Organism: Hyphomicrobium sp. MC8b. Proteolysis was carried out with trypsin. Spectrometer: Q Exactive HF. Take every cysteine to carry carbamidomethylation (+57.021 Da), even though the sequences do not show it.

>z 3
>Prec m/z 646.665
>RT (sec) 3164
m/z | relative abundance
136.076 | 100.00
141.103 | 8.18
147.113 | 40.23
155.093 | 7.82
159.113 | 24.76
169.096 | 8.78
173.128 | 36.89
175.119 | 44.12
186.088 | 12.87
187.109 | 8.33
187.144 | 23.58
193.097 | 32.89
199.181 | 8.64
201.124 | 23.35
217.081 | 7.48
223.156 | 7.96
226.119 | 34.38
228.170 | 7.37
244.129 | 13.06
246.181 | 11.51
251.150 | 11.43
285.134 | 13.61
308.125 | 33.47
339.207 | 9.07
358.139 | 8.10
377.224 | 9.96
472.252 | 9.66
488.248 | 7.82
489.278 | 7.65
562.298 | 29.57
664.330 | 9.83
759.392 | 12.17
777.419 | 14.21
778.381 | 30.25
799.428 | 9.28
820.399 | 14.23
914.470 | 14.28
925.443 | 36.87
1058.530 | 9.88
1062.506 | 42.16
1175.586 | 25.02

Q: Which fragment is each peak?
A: 136.076 imm Y, 147.113 y1, 159.113 a2, 169.096 b2-H2O, 186.088 int. GQ, 187.109 b2, 217.081 int. TD, 223.156 int. IH-CO, 226.119 b3-H2O, 228.170 y2-H2O, 244.129 b3, 246.181 y2, 251.150 int. IH, 285.134 int. HF, 308.125 int. SGY, 377.224 y3, 488.248 y4-NH3, 562.298 y5, 778.381 y7, 925.443 y8, 1062.506 y9, 1175.586 y10

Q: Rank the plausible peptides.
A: VSGYLDKIHFTDGQMVK [0.99]

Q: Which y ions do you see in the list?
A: y1, y2, y3, y5, y7, y8, y9 and y10.

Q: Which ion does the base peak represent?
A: At m/z 136.076: imm Y, corresponding to the immonium ion of tyrosine.